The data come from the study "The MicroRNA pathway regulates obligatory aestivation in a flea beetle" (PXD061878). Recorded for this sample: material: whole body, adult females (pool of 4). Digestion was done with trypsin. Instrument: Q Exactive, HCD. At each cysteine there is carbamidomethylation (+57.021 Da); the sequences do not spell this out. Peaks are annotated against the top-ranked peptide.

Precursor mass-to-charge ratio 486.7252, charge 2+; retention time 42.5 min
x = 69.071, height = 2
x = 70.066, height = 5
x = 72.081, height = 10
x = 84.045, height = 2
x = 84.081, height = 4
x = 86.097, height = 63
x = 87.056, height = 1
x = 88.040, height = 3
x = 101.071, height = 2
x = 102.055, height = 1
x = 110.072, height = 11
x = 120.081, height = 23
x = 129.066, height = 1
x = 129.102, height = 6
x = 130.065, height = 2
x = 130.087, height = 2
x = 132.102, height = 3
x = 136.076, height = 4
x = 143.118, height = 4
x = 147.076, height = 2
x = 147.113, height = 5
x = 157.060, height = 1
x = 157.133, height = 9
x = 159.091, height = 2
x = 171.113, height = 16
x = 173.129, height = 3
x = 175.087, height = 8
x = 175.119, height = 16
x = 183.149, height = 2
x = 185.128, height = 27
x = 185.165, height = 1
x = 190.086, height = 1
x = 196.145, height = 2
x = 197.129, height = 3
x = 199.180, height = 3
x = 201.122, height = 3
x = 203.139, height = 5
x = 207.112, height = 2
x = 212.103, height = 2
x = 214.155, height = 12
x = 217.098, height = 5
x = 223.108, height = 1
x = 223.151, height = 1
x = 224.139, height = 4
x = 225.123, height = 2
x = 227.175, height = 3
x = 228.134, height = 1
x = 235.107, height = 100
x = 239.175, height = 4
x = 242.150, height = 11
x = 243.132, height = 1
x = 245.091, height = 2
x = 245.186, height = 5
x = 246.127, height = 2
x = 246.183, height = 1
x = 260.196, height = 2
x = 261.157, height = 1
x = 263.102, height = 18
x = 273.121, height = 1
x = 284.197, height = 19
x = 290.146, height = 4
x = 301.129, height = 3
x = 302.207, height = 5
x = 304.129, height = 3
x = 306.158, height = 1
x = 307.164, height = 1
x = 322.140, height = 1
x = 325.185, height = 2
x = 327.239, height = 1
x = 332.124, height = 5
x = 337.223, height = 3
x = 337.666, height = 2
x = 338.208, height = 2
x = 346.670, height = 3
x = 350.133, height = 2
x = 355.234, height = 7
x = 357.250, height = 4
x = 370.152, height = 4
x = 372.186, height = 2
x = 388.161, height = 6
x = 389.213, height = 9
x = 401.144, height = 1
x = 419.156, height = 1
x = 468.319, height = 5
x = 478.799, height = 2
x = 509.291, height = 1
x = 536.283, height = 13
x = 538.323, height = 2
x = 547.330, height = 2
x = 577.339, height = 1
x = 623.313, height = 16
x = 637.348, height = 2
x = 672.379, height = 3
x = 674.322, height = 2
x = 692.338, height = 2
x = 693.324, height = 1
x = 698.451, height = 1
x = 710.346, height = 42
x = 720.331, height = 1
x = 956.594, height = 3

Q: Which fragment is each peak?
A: 175.12 y1 +R, 290.15 y2 +D, 389.21 y3 +V, 536.28 y4 +F, 623.31 y5 +S, 710.35 y6 +S, 263.10 b2 +DF, 350.13 b3 +S, 273.12 y2-17, 372.19 y3-17, 692.34 y6-18, 693.32 y6-17, 346.67 y6-18^2, 245.09 b2-18, 332.12 b3-18, 419.16 b4-18, 88.04 a1, 235.11 a2, 322.14 a3, 72.08 imm(V), 120.08 imm(F)

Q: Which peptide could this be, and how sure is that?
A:
#1 DFSSFVDR (confident)

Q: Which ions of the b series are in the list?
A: b2 and b3.

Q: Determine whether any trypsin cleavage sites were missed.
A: None.